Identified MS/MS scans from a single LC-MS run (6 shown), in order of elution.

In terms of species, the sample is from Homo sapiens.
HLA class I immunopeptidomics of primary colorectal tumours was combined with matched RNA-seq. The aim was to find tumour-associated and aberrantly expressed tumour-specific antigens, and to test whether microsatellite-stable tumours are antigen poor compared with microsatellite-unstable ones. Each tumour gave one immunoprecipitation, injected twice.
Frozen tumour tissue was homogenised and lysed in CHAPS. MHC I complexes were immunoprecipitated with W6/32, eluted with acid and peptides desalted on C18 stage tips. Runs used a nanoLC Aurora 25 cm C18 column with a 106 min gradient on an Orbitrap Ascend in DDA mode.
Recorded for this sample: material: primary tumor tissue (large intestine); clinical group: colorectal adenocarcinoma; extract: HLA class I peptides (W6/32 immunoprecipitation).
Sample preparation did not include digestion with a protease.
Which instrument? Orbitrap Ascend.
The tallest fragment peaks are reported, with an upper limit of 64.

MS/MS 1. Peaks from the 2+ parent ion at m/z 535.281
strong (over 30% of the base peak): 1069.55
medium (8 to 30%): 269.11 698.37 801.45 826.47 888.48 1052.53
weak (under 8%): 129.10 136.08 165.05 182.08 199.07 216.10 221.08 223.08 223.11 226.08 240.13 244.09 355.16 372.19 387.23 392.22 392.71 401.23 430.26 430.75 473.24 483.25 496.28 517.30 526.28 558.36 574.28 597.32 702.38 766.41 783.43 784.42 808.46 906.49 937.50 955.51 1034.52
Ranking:
1) NEKTTKVSY - 0.99
Modified residues: none; Chemical formula: C46H76N12O17; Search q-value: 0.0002; Neutral mass: 1068.547 Da
Peaks accounted for: immonium Y at 136.08 | y1 at 182.08 | a2 at 216.10 | b2-H2O at 226.08 | b2 at 244.09 | y2 at 269.11 | b3-NH3 at 355.16 | b3 at 372.19 | b7-H2O(2+) at 392.22 | b7-NH3(2+) at 392.71 | b7(2+) at 401.23 | int. TTKV at 430.26 | b4 at 473.24 | y4 at 496.28 | prec-H2O(2+) at 526.28 | b5 at 574.28 | y5 at 597.32 | y6 at 698.37 | b6 at 702.38 | b7-H2O at 783.43 | b7-NH3 at 784.42 | b7 at 801.45 | y7-H2O at 808.46 | y7 at 826.47 | b8 at 888.48 | y8-H2O at 937.50 | y8 at 955.51 | prec at 1069.55

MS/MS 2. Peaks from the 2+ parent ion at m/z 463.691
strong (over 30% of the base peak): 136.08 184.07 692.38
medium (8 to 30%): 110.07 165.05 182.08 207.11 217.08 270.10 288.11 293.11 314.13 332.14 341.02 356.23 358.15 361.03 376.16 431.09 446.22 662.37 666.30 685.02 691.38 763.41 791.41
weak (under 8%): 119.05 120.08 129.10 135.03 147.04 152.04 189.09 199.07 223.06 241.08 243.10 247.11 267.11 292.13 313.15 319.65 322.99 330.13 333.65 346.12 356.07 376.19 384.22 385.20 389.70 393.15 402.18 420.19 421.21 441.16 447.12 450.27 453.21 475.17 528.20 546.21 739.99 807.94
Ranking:
1) SEEEAAQY - 0.99
Modified residues: none; Chemical formula: C38H55N9O18; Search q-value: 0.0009; Neutral mass: 925.367 Da
Peaks accounted for: immonium Y at 136.08 | y1 at 182.08 | a2 at 189.09 | b2-H2O at 199.07 | b2 at 217.08 | y2-H2O at 292.13 | y2-NH3 at 293.11 | b3 at 346.12 | b4 at 475.17 | b5-H2O at 528.20 | b5 at 546.21

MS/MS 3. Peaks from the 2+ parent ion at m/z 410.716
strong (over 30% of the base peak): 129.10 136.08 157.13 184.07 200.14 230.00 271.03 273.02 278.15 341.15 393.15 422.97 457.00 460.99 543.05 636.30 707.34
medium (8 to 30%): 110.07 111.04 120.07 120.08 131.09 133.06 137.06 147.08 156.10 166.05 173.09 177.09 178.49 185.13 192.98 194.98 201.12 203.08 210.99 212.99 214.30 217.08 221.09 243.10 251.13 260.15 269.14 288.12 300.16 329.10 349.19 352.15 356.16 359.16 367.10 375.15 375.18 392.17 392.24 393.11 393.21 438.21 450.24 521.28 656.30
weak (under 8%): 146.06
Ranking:
1) LADATAKM - 0.99
Modified residues: none; Chemical formula: C34H61N9O12S; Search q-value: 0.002; Neutral mass: 819.417 Da
Peaks accounted for: a2 at 157.13 | b2 at 185.13 | y2 at 278.15 | int. DAT at 288.12 | b3 at 300.16 | y3 at 349.19 | int. ADAT at 359.16 | y4 at 450.24 | y5 at 521.28 | y6 at 636.30 | y7 at 707.34

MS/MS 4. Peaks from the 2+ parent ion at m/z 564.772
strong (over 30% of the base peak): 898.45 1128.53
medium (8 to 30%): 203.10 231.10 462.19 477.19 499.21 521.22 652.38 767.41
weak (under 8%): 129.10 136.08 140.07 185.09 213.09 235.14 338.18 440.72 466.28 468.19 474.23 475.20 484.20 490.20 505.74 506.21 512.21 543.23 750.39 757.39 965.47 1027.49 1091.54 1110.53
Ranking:
1) TEMDSVKRY - 0.99
Modified residues: none; Chemical formula: C47H77N13O17S; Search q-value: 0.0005; Neutral mass: 1127.529 Da
Peaks accounted for: immonium Y at 136.08 | a2 at 203.10 | b2-H2O at 213.09 | b2 at 231.10 | y2 at 338.18 | y7-H2O(2+) at 440.72 | y3 at 466.28 | b8(2+) at 474.23 | y5 at 652.38 | y6 at 767.41 | y7 at 898.45 | y8 at 1027.49 | prec at 1128.53

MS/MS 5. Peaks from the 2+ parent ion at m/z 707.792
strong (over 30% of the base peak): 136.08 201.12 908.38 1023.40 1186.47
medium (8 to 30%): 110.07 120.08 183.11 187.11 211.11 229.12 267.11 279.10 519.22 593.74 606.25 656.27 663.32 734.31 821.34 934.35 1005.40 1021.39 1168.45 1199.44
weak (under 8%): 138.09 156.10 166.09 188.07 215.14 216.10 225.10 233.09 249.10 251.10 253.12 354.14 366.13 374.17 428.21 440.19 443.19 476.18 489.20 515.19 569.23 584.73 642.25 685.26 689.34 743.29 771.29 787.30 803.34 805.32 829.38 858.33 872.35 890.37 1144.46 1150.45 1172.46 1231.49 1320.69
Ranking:
1) EVYDSSQSHESF - 0.99
Modified residues: none; Chemical formula: C60H83N15O25; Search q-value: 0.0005; Neutral mass: 1413.569 Da
Peaks accounted for: immonium H at 110.07 | immonium F at 120.08 | immonium Y at 136.08 | y1 at 166.09 | a2 at 201.12 | b2-H2O at 211.11 | int. SQ at 216.10 | int. SH at 225.10 | b2 at 229.12 | int. HE-H2O at 249.10 | int. YD-CO at 251.10 | y2 at 253.12 | int. HE at 267.11 | int. YD at 279.10 | int. SHE at 354.14 | int. YDS at 366.13 | b3-H2O at 374.17 | int. SQSH at 440.19 | b4-H2O at 489.20 | y4 at 519.22 | y10-H2O(2+) at 584.73 | y10(2+) at 593.74 | y5 at 606.25 | y6 at 734.31 | y7-H2O at 803.34 | y7 at 821.34 | y8-H2O at 890.37 | y8 at 908.38 | y9-H2O at 1005.40 | y9 at 1023.40 | b10-H2O at 1144.46 | y10-H2O at 1168.45 | y10 at 1186.47 | b11-H2O at 1231.49

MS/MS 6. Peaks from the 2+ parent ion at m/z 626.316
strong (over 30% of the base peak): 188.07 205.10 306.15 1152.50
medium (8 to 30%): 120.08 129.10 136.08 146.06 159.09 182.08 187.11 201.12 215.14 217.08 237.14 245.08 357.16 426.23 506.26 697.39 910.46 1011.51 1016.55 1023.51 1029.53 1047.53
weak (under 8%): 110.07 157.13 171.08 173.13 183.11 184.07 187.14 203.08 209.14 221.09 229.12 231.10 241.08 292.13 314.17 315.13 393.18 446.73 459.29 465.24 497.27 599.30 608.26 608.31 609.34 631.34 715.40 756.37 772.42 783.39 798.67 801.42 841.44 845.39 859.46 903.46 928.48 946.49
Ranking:
1) EVKSSIAGSSTW - 0.99
Modified residues: none; Chemical formula: C54H86N14O20; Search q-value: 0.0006; Neutral mass: 1250.617 Da
Peaks accounted for: immonium W at 159.09 | a2 at 201.12 | y1 at 205.10 | b2 at 229.12 | y2 at 306.15 | b6-NH3(2+) at 314.17 | y3 at 393.18 | b4-H2O at 426.23 | b7-H2O at 697.39 | b7 at 715.40 | b8 at 772.42 | b9-H2O at 841.44 | b9 at 859.46 | b10-H2O at 928.48 | b10 at 946.49 | y10 at 1023.51 | b11-H2O at 1029.53 | b11 at 1047.53